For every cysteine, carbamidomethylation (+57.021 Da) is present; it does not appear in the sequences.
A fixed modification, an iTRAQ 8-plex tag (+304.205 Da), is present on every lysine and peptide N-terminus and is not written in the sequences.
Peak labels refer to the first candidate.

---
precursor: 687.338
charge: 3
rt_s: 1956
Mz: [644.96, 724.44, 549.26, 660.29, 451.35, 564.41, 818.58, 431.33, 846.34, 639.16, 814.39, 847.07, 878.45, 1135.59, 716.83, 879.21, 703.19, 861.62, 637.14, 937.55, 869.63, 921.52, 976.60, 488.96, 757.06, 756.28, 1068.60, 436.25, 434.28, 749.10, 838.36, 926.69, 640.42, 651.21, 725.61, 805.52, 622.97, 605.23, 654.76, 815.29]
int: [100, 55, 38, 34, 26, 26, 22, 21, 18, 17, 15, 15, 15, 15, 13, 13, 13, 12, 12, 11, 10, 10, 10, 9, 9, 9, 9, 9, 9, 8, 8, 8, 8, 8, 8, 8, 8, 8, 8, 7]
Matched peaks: {"y4++": 431.33, "b1": 434.28, "y1": 451.35, "y5++": 488.96, "b2": 549.26, "y2": 564.41, "y3": 724.44, "y3 13C": 725.61, "b10++": 749.10, "y10++": 756.28, "b5": 838.36, "y4": 861.62, "y5": 976.60}
Proposed peptides:
1. EDAM[Oxidation]AM[Oxidation]VDHCLK - confident, 99%
Chemical formula: C71[13C]14H142N22[15N]2O28S3
Theoretical neutral mass: 2058.9998 Da
Intensity explained: 36%
Stretches of unproven order: A3-A5, M6-V7

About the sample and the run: Species of origin: Rattus rattus. Experimental condition: material: INS-1E insulinoma cells; strain: INS-1E. The digestion used trypsin. Fragmentation: CID; instrument: LTQ Orbitrap Velos. Fragment tolerance: 0.5 m/z.